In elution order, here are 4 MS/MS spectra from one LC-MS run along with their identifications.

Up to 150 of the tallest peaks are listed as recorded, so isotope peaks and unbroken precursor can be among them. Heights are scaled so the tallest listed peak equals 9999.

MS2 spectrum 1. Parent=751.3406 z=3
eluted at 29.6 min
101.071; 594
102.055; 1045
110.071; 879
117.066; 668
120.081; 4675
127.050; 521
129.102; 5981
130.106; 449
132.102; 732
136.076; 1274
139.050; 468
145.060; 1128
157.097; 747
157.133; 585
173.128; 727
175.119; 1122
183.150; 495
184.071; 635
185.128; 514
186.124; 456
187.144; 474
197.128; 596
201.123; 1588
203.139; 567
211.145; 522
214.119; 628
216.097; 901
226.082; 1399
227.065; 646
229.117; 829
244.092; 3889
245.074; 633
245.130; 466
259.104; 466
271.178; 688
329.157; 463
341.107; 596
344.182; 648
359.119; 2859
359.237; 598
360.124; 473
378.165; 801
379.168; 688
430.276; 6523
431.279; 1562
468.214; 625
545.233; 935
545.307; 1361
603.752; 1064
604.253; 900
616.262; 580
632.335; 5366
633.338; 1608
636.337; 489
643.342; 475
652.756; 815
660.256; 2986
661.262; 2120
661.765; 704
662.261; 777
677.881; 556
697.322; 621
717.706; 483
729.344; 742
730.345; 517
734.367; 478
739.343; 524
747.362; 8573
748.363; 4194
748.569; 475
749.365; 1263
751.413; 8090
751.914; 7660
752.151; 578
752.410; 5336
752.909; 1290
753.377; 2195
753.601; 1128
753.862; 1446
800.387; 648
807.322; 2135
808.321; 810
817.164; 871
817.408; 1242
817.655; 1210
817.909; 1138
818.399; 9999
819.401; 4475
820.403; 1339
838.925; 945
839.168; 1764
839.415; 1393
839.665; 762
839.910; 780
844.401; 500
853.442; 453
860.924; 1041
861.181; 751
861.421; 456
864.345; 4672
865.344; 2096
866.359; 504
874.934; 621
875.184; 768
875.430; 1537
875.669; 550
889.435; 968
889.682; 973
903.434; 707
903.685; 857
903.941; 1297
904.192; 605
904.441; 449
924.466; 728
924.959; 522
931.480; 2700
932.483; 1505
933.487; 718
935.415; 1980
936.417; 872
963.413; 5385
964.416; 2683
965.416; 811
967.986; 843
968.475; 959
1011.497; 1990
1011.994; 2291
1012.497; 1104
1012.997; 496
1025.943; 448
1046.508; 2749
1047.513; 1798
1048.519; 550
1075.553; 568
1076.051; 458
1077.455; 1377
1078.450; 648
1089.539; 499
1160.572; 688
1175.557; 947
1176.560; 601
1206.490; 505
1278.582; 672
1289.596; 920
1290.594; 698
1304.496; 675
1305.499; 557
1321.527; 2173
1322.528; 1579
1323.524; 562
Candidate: GDRSEDFGVNEDLADSDARAL
Match probability: 99%
Next best: none
Matched peaks:
102.055	E immonium
120.081	F immonium
129.102	int(GV-CO)
130.106	int(GV-CO) iso1
132.102	y(1)
145.060	a(2)
157.097	int(GV)
185.128	y(2)-H2O
186.124	int(VN-CO)
201.123	int(DL-CO)
203.139	y(2)
214.119	int(VN)
216.097	int(NE-CO)
226.082	int(NE-H2O)
227.065	int(ED-H2O)
229.117	int(DL)
244.092	int(NE)
245.074	int(ED)
329.157	b(3)
341.107	int(NED-H2O)
359.119	int(NED)
359.237	y(3)
360.124	int(NED) iso1
430.276	y(4)
431.279	y(4) iso1
545.233	b(5)
545.307	y(5)
603.752	b(11) 2+
604.253	b(11) 2+ iso1
632.335	y(6)
633.338	y(6) iso1
652.756	b(12)-NH3 2+
660.256	b(6)
661.262	b(6) iso1
662.261	b(6) iso2
729.344	y(7)-H2O
730.345	y(7)-H2O iso1
747.362	y(7)
748.363	y(7) iso1
749.365	y(7) iso2
800.387	y(8)-H2O
807.322	b(7)
808.321	b(7) iso1
818.399	y(8)
819.401	y(8) iso1
820.403	y(8) iso2
864.345	b(8)
865.344	b(8) iso1
931.480	y(9)
932.483	y(9) iso1
933.487	y(9) iso2
935.415	a(9)
936.417	a(9) iso1
963.413	b(9)
964.416	b(9) iso1
965.416	b(9) iso2
1046.508	y(10)
1047.513	y(10) iso1
1048.519	y(10) iso2
1077.455	b(10)
1078.450	b(10) iso1
1175.557	y(11)
1176.560	y(11) iso1
1206.490	b(11)
1289.596	y(12)
1290.594	y(12) iso1
1304.496	b(12)-NH3
1305.499	b(12)-NH3 iso1
1321.527	b(12)
1322.528	b(12) iso1
1323.524	b(12) iso2

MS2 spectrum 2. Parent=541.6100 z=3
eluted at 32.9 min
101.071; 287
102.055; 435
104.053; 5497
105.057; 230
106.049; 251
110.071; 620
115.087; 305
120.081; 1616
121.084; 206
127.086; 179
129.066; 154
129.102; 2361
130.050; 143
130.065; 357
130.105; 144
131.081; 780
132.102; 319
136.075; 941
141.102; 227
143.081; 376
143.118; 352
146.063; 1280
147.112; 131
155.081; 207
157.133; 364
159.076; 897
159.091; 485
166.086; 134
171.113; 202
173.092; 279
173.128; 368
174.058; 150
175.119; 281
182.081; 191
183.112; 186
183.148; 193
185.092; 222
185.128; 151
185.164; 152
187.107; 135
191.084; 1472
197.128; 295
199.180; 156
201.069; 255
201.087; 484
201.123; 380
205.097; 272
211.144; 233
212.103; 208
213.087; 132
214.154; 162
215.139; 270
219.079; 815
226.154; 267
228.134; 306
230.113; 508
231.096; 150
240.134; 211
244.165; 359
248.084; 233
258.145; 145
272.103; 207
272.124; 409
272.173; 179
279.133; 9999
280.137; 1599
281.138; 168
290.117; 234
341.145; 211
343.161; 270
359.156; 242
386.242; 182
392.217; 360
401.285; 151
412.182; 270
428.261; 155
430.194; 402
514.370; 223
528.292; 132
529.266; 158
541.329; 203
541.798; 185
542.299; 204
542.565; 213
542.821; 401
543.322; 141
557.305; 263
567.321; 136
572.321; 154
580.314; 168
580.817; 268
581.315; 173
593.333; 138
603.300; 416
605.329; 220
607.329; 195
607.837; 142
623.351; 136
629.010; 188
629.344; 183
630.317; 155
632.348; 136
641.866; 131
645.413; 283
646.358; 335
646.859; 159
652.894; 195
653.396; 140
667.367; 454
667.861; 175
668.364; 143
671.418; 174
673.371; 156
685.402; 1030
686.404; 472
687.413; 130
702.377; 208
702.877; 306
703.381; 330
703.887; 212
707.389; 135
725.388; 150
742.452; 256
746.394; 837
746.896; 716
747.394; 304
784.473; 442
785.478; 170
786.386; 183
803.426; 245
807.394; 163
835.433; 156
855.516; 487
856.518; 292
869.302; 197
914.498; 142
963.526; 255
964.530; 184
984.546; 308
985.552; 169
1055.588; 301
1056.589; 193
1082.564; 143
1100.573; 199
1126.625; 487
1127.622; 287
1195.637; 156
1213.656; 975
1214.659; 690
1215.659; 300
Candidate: MSAAEAVKEKWLPY
Match probability: 99%
Next best: none
Matched peaks:
102.055	E immonium
104.053	M immonium
105.057	M immonium iso1
115.087	int(AA-CO)
131.081	int(SA-CO)
136.075	Y immonium
143.081	int(AA)
143.118	int(AV-CO)
159.076	int(SA)
159.091	W immonium
171.113	int(AV)
173.092	int(AE-CO)
182.081	y(1)
183.148	int(LP-CO)
191.084	a(2)
201.069	b(2)-H2O
201.087	int(AE)
211.144	int(LP)
212.103	int(SAA-H2O)
219.079	b(2)
230.113	int(SAA)
240.134	int(KE-H2O)
258.145	int(KE)
272.103	b(3)-H2O
272.124	int(AAE)
279.133	y(2)
280.137	y(2) iso1
281.138	y(2) iso2
290.117	b(3)
343.161	int(AAEA)
359.156	int(SAAE)
386.242	int(KEK)
392.217	y(3)
428.261	int(KWL)
557.305	int(EKWL)
567.321	y(9) 2+
572.321	int(KEKW)
702.877	y(12) 2+
703.381	y(12) 2+ iso1
703.887	y(12) 2+ iso2
746.394	y(13) 2+
746.896	y(13) 2+ iso1
747.394	y(13) 2+ iso2
835.433	y(6)
963.526	y(7)
964.530	y(7) iso1

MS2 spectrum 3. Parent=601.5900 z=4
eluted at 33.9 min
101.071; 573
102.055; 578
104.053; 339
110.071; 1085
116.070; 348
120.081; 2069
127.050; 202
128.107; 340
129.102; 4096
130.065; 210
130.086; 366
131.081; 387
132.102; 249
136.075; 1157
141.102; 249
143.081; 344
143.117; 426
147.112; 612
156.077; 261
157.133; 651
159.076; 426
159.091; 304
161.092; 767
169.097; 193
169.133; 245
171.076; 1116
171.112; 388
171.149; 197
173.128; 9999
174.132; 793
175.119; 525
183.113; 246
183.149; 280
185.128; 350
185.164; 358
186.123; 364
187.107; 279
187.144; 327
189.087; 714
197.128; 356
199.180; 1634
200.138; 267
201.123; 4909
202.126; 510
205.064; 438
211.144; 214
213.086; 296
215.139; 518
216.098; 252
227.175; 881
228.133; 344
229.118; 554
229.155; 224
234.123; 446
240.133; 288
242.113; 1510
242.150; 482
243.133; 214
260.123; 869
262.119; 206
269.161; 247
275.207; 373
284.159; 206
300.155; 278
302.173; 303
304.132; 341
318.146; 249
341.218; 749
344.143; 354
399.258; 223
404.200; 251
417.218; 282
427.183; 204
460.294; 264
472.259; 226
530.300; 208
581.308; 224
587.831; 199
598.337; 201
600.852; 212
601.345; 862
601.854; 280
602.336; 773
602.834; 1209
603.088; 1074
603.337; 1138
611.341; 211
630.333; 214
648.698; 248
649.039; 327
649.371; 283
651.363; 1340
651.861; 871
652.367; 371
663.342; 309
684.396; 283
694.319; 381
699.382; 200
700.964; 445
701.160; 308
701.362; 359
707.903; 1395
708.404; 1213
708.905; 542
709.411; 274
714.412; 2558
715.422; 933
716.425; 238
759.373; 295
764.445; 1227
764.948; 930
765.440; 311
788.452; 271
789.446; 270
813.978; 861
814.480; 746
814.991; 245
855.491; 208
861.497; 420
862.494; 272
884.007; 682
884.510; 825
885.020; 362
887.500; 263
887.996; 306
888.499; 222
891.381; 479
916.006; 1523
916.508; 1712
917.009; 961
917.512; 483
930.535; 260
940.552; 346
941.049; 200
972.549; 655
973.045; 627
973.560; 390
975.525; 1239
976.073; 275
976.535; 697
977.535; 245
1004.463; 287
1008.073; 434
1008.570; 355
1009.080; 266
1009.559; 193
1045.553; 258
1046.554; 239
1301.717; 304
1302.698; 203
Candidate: SITSALGM(ox)VLLGAKDNTAQQIKK
Match probability: 99%
Next best: none
Matched peaks:
101.071	Q immonium
104.053	M immonium
129.102	y(1)-H2O
130.086	y(1)-NH3
147.112	y(1)
173.128	a(2)
174.132	a(2) iso1
183.113	b(2)-H2O
201.123	b(2)
202.126	b(2) iso1
242.113	int(TSA-H2O)
242.150	int(ALG)
260.123	int(TSA)
275.207	y(2)
284.159	b(3)-H2O
302.173	b(3)
304.132	int(GM(ox)V)
318.146	int(LGM(ox))
417.218	int(LGM(ox)V)
648.698	y(18) 3+
651.363	y(12) 2+
651.861	y(12) 2+ iso1
652.367	y(12) 2+ iso2
707.903	y(13) 2+
708.404	y(13) 2+ iso1
708.905	y(13) 2+ iso2
709.411	y(13) 2+ iso3
759.373	b(8)-H2O
764.445	y(14) 2+
764.948	y(14) 2+ iso1
813.978	y(15) 2+
814.480	y(15) 2+ iso1
884.007	y(17)-CH4SO 2+
884.510	y(17)-CH4SO 2+ iso1
887.500	y(16) 2+
887.996	y(16) 2+ iso1
888.499	y(16) 2+ iso2
916.006	y(17) 2+
916.508	y(17) 2+ iso1
917.009	y(17) 2+ iso2
917.512	y(17) 2+ iso3
930.535	y(8)
940.552	y(18)-CH4SO 2+
941.049	y(18)-CH4SO 2+ iso1
972.549	y(18) 2+
973.045	y(18) 2+ iso1
976.073	y(19)-CH4SO 2+
1008.073	y(19) 2+
1008.570	y(19) 2+ iso1
1009.080	y(19) 2+ iso2
1045.553	y(9)
1046.554	y(9) iso1
1301.717	y(12)

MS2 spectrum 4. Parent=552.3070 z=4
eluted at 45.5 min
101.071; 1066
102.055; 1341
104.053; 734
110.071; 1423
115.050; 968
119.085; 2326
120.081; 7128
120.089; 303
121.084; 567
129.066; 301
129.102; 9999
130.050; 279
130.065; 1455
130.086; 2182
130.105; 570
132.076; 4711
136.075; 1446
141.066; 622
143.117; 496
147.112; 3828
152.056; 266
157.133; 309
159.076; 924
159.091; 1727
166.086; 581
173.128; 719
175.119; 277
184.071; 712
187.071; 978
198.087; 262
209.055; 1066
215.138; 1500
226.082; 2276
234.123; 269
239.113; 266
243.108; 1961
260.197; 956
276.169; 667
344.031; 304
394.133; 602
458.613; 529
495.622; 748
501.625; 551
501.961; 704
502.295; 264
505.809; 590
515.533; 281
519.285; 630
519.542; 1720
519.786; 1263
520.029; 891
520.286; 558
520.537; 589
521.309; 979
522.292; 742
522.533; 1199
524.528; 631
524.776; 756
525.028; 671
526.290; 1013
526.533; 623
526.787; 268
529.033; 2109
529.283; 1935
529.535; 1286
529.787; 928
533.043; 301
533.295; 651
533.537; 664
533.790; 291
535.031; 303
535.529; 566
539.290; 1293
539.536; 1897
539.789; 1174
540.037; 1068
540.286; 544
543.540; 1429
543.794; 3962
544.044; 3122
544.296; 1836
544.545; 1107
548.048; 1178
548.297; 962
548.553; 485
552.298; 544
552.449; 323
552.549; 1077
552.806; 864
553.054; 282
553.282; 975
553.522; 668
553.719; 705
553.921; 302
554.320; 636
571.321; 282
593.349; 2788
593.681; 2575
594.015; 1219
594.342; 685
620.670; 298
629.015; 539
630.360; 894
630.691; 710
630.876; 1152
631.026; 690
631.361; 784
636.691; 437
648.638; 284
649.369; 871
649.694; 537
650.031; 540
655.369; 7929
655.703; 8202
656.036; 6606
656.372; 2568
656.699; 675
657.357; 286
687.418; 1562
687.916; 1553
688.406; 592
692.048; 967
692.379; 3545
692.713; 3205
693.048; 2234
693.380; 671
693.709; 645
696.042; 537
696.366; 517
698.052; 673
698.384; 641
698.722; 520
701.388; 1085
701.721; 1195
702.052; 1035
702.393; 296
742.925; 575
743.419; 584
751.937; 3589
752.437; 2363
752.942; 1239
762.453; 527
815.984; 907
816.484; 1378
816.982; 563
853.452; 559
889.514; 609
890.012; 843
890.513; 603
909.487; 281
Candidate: NQGEFKELVRKDLQNFLK
Match probability: 99%
Next best: none
Matched peaks:
101.071	Q immonium
102.055	E immonium
120.081	F immonium
121.084	F immonium iso1
129.102	y(1)-H2O
130.086	y(1)-NH3
147.112	y(1)
226.082	b(2)-NH3
243.108	b(2)
260.197	y(2)
458.613	y(11) 3+
501.625	y(12) 3+
501.961	y(12) 3+ iso1
502.295	y(12) 3+ iso2
521.309	y(4)
548.048	precursor-NH3 4+
548.297	precursor-NH3 4+ iso1
548.553	precursor-NH3 4+ iso2
593.349	y(14) 3+
593.681	y(14) 3+ iso1
594.015	y(14) 3+ iso2
630.876	y(10) 2+
649.369	y(5)
655.369	y(16) 3+
655.703	y(16) 3+ iso1
656.036	y(16) 3+ iso2
656.372	y(16) 3+ iso3
687.418	y(11) 2+
687.916	y(11) 2+ iso1
698.052	y(17) 3+
698.384	y(17) 3+ iso1
698.722	y(17) 3+ iso2
742.925	y(12)-H2O 2+
743.419	y(12)-NH3 2+
751.937	y(12) 2+
752.437	y(12) 2+ iso1
752.942	y(12) 2+ iso2
762.453	y(6)
815.984	y(13) 2+
816.484	y(13) 2+ iso1
816.982	y(13) 2+ iso2
889.514	y(14) 2+
890.012	y(14) 2+ iso1
890.513	y(14) 2+ iso2

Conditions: Species sampled: Homo sapiens. Fragmentation method: HCD.